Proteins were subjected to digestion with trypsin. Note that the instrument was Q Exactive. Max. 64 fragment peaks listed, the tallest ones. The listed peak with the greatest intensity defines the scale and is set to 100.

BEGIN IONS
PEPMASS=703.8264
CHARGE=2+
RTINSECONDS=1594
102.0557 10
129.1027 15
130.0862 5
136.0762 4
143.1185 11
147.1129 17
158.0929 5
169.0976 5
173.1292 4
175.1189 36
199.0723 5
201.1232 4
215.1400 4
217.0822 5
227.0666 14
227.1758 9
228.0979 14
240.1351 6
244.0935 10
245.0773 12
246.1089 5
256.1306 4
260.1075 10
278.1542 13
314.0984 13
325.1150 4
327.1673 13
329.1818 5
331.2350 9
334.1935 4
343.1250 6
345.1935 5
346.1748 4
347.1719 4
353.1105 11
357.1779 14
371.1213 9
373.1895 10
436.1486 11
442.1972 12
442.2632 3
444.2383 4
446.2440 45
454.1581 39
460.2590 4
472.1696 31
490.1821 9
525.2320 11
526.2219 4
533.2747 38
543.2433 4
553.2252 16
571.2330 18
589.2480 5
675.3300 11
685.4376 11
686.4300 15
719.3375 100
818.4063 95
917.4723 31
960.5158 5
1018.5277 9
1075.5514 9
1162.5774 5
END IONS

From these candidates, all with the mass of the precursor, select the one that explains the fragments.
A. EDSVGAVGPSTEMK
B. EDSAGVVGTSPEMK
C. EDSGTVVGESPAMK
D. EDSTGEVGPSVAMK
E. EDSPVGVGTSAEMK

C. Compare the matched b and y ions: 5 for A, 5 for B, 13 for C, 7 for D and 5 for E.

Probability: 0.99
Explained peaks:
a1: 102.0557
y1-H2O: 129.1027
y1-NH3: 130.0862
y1: 147.1129
internal-PA: 169.0976
internal-TV-CO: 173.1292
internal-TV: 201.1232
a2: 217.0822
b2-H2O: 227.0666
internal-SGT-H2O: 228.0979
b2: 245.0773
internal-SGT: 246.1089
internal-SPA: 256.1306
y2: 278.1542
b3-H2O: 314.0984
b4-H2O: 371.1213
y4: 446.2440
b5-H2O: 472.1696
b5: 490.1821
y5: 533.2747
b6-H2O: 571.2330
b6: 589.2480
y7: 719.3375
y8: 818.4063
y9: 917.4723
y10: 1018.5277
y11: 1075.5514
y12: 1162.5774